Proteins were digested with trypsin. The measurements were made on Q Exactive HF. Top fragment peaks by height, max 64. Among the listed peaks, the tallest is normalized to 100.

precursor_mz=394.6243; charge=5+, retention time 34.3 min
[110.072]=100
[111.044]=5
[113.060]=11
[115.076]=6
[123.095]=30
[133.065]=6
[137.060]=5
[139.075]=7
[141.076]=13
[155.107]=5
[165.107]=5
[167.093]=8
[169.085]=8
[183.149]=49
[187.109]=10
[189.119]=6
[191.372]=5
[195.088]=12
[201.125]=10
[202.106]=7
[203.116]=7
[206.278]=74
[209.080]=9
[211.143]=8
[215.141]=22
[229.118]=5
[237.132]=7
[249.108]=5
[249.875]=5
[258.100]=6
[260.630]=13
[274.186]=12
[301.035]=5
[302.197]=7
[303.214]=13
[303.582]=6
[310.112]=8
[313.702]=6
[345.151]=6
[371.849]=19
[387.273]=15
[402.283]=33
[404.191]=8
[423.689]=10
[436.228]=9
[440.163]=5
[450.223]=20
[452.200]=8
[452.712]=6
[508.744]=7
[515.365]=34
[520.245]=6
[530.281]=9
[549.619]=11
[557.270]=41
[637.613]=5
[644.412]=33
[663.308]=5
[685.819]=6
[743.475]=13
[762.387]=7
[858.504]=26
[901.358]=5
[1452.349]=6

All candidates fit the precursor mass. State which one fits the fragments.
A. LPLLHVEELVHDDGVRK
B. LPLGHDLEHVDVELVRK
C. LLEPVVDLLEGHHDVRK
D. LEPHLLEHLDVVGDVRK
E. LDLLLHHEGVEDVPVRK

Final answer: B, LPLGHDLEHVDVELVRK.

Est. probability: 99%
Annotation:
303.214 → y2
402.283 → y3
515.365 → y4
644.412 → y5
743.475 → y6
858.504 → y7
530.281 → y13 3+
211.143 → b2
313.702 → y5-H2O 2+
183.149 → a2
310.112 → int GHD
110.072 → imm(H)